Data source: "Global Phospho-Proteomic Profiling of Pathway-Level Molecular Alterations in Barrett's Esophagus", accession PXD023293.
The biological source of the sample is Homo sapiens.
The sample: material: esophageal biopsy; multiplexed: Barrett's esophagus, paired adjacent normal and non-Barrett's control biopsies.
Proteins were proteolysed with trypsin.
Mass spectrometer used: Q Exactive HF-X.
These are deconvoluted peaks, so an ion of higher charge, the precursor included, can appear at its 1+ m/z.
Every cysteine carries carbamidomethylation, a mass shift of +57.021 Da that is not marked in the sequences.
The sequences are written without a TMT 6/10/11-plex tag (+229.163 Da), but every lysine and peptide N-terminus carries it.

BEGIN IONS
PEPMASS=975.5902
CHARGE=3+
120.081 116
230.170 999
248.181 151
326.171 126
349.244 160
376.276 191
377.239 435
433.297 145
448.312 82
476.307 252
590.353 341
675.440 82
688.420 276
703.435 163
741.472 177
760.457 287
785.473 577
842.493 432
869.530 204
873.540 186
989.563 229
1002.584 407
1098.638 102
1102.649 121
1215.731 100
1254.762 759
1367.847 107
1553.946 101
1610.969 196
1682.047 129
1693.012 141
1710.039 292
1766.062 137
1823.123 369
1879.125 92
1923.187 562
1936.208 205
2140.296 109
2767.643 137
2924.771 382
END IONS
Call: FVNLGIEPPKGVLLFGPPGTGK
ID confidence: 0.99
Modified residues: only the fixed ones | Calculated monoisotopic mass: 2923.7508 Da | Precursor mass error: -0.7 ppm | Backbone bonds with an ion: 17 of 21 | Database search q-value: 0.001 | Protein's organism: Homo sapiens | Neutral mass: 2923.749 Da | Order taken from the database: P8-K10, P18-T20
Fragment annotation:
230.170: cleaved tag
785.473: y_6
1923.187: y_15
377.239: b_1
842.493: y_7
1002.584: b_7
2924.771: precursor
1823.123: b_13
590.353: b_3
1710.039: b_12
760.457: b_5
688.420: y_5
476.307: b_2
989.563: y_8
1936.208: b_14
1610.969: b_11
376.276: y_1
873.540: b_6
703.435: b_4
349.244: a_1
433.297: y_2
1693.012: b_12-NH3
1682.047: a_12
1102.649: y_9
120.081: imm F
2140.296: b_16
1553.946: b_10
1215.731: y_10
675.440: a_4
448.312: a_2